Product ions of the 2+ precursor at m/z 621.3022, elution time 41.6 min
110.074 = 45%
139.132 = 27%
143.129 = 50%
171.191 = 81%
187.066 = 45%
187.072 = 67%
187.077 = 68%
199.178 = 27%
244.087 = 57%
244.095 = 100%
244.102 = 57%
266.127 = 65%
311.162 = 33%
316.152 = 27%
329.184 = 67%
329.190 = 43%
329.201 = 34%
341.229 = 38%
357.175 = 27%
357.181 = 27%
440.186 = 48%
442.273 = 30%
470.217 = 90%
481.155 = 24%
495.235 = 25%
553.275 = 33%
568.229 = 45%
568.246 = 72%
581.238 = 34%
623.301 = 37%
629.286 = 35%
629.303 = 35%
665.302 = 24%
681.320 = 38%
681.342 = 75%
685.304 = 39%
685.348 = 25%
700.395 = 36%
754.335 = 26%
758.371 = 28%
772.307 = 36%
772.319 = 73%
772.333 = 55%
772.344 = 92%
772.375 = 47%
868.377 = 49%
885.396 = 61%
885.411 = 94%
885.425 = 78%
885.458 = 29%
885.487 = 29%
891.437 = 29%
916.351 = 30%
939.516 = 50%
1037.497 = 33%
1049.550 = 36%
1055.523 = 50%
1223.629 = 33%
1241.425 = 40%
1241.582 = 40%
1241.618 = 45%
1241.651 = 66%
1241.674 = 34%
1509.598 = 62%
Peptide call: GEGLLSSQHQW (99%)
Elemental formula: C54H80N16O18
Calculated monoisotopic mass: 1240.5836 Da
Precursor error: +5.0 ppm
Bonds covered: 7 of 10
Precursor neutral mass: 1240.590 Da
Marked peaks: 470.217 is y3 | 685.304 is y5 | 772.333 is y6 | 885.425 is y7 | 1055.523 is y9 | 187.072 is b2 | 244.095 is b3 | 357.175 is b4 | 772.375 is b8 | 1037.497 is b10 | 581.238 is y4-17 | 754.335 is y6-18 | 891.437 is b9-18 | 329.184 is a4 | 1241.582 is precursor | 440.186 is int SSQH | 110.074 is immonium H

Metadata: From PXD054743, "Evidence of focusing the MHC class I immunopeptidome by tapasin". The sample was prepared from Homo sapiens. Sample details: strain: LCL 721.220; material: B-lymphoblast cell line; genotype: HLA-B*44:02 with tapasin; extract: MHC class I immunoaffinity purified peptides, acid eluted; fraction: 8. Digestion: none; peptides measured without protease treatment. Measured on TripleTOF 5600.